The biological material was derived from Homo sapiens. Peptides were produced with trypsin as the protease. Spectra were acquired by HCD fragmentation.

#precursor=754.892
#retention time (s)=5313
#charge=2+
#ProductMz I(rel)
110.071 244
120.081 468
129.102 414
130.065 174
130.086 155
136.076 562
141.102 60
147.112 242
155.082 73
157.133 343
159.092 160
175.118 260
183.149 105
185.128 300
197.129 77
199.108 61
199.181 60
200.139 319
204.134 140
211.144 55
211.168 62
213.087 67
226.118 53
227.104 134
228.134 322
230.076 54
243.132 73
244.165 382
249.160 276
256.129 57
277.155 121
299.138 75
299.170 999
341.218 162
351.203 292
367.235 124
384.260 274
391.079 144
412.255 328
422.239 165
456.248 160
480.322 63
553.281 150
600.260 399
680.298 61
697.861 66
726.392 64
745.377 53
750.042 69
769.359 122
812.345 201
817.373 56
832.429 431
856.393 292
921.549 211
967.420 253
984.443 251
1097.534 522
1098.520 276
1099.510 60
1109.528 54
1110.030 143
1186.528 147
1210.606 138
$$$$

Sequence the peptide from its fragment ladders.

A precursor at m/z 754.892 with charge 2+ means a neutral mass of 1507.769 Da.

From a start of water plus a proton (19.018), the y ions read from the C-terminal end:
y1 147.112: +128.094 = K
y2 204.134: +57.022 = G
y3 351.203: +147.069 = F
y4 422.239: +71.036 = A
y5 553.281: +131.042 = M
y7 769.359: +216.078 = a gap (could be D + T, or E + S, in either order)
y8 856.393: +87.034 = S
y9 984.443: +128.050 = Q
y10 1097.534: +113.091 = L/I
y11 1210.606: +113.072 = L/I
Step from the final y ion to the whole peptide (MH+): 298.17 = unidentified residues

b series (read from the N-terminus; start 1.007, a proton):
b2 185.128: +184.121 = a gap (could be A + L/I, in either order)
b3 299.170: +114.042 = N
b4 412.255: +113.085 = L/I

Together the steps give [gap 184.121]NLLQS[gap 216.078]MAFGK, with each open stretch written as its mass. Read L as L or I.

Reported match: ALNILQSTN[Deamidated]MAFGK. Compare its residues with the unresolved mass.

184.121 Da is AL, whose residues add up to 184.121.
216.078 Da is TN[Deamidated], whose residues add up to 216.075.
Its calculated mass is 1507.770 Da, and the precursor gives 1507.769.

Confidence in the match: 99%
Fragment matches:
* 147.112 = y1
* 204.134 = y2
* 351.203 = y3
* 422.239 = y4
* 553.281 = y5
* 769.359 = y7
* 856.393 = y8
* 984.443 = y9
* 1097.534 = y10
* 1210.606 = y11
* 185.128 = b2
* 299.170 = b3
* 412.255 = b4
* 129.102 = y1-H2O
* 130.086 = y1-NH3
* 967.420 = y9-NH3
* 157.133 = a2
* 384.260 = a4
* 200.139 = int LN-CO
* 228.134 = int LN
* 341.218 = int LNI
* 120.081 = F immonium